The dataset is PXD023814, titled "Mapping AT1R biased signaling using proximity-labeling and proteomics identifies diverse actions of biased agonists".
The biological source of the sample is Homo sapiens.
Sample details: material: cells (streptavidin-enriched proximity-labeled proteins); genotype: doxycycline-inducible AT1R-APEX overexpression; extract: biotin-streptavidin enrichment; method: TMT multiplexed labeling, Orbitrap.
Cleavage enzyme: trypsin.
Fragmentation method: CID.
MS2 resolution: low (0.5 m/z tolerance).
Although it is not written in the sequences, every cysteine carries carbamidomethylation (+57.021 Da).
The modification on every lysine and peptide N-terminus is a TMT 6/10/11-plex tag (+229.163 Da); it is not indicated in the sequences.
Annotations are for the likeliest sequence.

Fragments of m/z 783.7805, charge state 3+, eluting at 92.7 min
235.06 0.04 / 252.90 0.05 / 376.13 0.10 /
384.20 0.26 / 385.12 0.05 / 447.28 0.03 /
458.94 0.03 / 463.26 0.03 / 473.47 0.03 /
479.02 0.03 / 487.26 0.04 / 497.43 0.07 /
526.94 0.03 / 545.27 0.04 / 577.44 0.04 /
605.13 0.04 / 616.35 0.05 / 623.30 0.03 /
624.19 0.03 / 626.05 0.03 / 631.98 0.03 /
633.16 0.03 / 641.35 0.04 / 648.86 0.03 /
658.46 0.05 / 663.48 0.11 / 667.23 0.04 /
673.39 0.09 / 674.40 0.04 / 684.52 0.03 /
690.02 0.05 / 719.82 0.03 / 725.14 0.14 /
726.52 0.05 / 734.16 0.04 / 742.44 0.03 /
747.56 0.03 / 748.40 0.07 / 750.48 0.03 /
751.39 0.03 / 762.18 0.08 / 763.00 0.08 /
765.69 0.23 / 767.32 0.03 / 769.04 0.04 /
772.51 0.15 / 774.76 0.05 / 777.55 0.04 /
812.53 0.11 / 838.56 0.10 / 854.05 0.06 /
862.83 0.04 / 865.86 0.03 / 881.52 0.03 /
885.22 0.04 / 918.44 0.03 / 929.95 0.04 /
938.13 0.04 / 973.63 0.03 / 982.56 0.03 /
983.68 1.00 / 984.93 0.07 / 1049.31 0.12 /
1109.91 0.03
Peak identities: y3 +MPH = 384.20, y4 +L = 497.43, y6 +TQ = 726.52, b5 = 772.51, b13++ = 812.53, b16++ +TQL = 983.68, b17++ +M = 1049.31, y3 M+1 = 385.12
Sequences that fit:
1) LLGVCLSPTIQLVTQLMPH	very likely, 90%
Modified residues: only the fixed ones
Precursor error: +1.4 ppm
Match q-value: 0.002
Neutral mass: 2348.320 Da
Specificity: one end was not made by the enzyme